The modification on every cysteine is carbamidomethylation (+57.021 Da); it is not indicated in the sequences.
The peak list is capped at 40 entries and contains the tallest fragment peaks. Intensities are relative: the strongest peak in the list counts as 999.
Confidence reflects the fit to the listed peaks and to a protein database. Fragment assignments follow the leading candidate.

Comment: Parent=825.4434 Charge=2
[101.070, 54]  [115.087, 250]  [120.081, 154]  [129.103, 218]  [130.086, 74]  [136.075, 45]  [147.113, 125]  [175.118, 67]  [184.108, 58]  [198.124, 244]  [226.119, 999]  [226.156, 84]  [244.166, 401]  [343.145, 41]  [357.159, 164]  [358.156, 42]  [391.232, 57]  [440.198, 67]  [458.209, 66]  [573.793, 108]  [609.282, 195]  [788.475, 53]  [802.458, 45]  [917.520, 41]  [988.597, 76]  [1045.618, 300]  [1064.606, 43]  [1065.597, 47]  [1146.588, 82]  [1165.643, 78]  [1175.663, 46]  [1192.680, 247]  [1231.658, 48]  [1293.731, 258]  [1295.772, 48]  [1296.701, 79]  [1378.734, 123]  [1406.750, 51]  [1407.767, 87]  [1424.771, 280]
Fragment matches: 147.113 y1 | 244.166 y2 | 391.232 y3 | 788.475 y6 | 988.597 y8 | 1045.618 y9 | 1192.680 y10 | 1293.731 y11 | 1424.771 y12 | 226.119 b2 | 357.159 b3 | 458.209 b4 | 1146.588 b10 | 573.793 b10++ | 1406.750 b12 | 129.103 y1-H2O | 130.086 y1-NH3 | 226.156 y2-H2O | 1175.663 y10-NH3 | 1407.767 y12-NH3 | 440.198 b4-H2O | 198.124 a2 | 1378.734 a12 | 101.070 imm(Q) | 120.081 imm(F)
Assignment: PQMTFGSLQRIFPK
Est. probability: 99%
Mods: none
Formula: C76H120N20O19S
Calculated monoisotopic mass: 1648.8759 Da
Bond coverage: 10 of 13

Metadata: Sample conditions: run type: standard. Peptide fragmentation: HCD. Material: synthetic peptides.